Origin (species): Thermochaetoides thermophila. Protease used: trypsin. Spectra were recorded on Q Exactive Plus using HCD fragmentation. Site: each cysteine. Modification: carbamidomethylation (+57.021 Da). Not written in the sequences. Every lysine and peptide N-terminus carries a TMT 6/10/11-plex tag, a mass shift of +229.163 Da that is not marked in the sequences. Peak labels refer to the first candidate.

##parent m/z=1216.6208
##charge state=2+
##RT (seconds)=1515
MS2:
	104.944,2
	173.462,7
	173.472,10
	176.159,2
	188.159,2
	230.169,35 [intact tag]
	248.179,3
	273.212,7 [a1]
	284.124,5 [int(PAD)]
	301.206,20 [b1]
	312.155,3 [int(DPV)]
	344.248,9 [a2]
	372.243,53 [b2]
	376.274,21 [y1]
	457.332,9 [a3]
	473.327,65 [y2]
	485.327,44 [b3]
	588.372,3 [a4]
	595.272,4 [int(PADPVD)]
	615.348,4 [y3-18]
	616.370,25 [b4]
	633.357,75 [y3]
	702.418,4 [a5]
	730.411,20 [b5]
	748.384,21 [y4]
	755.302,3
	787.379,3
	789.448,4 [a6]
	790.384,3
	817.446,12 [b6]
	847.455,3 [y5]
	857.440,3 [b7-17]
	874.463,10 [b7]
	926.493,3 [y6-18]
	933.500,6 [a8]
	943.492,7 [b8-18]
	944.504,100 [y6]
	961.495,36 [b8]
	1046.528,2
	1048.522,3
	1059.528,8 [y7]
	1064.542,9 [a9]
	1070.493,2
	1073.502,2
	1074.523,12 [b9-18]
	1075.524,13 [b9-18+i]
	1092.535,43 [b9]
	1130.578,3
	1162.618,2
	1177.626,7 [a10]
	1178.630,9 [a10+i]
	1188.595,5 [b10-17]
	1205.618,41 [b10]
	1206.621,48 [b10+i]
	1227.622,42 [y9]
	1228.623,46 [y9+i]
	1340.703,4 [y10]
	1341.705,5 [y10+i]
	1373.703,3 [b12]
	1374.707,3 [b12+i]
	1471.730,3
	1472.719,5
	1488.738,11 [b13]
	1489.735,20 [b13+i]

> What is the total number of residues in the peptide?
The peptide is 19 residues long.

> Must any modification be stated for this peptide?
No, there is none to report.

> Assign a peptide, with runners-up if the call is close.
AAIMNSGSMIPADPVDCPK (very high)

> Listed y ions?
y1, y2, y3, y4, y5, y6, y7, y9 and y10.